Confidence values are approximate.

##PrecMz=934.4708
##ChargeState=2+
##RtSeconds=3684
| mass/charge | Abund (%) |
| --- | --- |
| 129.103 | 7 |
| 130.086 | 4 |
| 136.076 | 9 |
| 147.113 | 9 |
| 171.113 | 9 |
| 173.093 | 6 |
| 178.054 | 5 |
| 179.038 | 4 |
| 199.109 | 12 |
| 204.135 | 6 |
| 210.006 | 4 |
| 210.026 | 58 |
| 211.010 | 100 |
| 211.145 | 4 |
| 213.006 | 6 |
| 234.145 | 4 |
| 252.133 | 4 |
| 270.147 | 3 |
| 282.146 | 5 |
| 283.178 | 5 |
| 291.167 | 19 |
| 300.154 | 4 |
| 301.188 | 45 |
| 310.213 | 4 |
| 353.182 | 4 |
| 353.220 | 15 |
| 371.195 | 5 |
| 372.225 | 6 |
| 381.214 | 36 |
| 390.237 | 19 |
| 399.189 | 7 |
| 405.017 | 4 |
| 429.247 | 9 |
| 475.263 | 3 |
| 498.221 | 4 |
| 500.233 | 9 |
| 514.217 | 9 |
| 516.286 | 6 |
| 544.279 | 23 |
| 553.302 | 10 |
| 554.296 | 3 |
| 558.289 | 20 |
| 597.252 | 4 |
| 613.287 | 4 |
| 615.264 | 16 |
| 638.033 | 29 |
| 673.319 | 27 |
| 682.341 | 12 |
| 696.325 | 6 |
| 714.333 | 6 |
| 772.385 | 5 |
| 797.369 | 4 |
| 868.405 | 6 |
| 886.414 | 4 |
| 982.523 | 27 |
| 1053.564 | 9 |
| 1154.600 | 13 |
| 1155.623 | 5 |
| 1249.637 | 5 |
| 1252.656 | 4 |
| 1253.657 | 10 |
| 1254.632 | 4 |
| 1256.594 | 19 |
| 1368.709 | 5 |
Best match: TPTAEDVTAPLVDEGAPGK (99%)
Elemental formula: C80H130N20O31 | Error: +3.2 ppm | Explained intensity: 44% | Bond coverage: 16 of 18 | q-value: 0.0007 | Protein: Microtubule-associated protein tau (MAPT, P10636) | Location: 69-87 | Species: Homo sapiens | Peptide ends: one end was not made by the enzyme
Fragment annotation:
129.103 y1-H2O
130.086 y1-NH3
147.113 y1
171.113 a2
199.109 b2
204.135 y2
252.133 int(PTA-H2O)
270.147 int(PTA)
282.146 b3-H2O
283.178 y3-H2O
300.154 b3
301.188 y3
310.213 int(PLV)
353.182 b4-H2O
371.195 b4
372.225 y4
399.189 int(PTAE)
429.247 y5
500.233 b5
514.217 int(PTAED)
558.289 y6
597.252 b6-H2O
613.287 int(PTAEDV)
615.264 b6
673.319 y7
696.325 b7-H2O
714.333 b7
772.385 y8
797.369 b8-H2O
868.405 b9-H2O
886.414 b9
982.523 y10
1053.564 y11
1154.600 y12
1253.657 y13
1368.709 y14

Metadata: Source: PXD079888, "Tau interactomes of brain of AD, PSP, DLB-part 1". The sample derives from Homo sapiens. Misfolded tau aggregates were immunoprecipitated from postmortem brain of patients with Alzheimer's disease, progressive supranuclear palsy and dementia with Lewy bodies to compare disease-specific tau interactomes. PBS-soluble and sarkosyl-soluble brain fractions were pulled down with the misfolded-tau antibody T18 and quantified by label-free LC-MS/MS, with each sample injected twice. Recorded for this sample: material: postmortem brain; clinical group: dementia with Lewy bodies; treatment: pull-down with T18 anti-misfolded tau antibody. Protein cleavage by trypsin. Instrument: Q Exactive, HCD.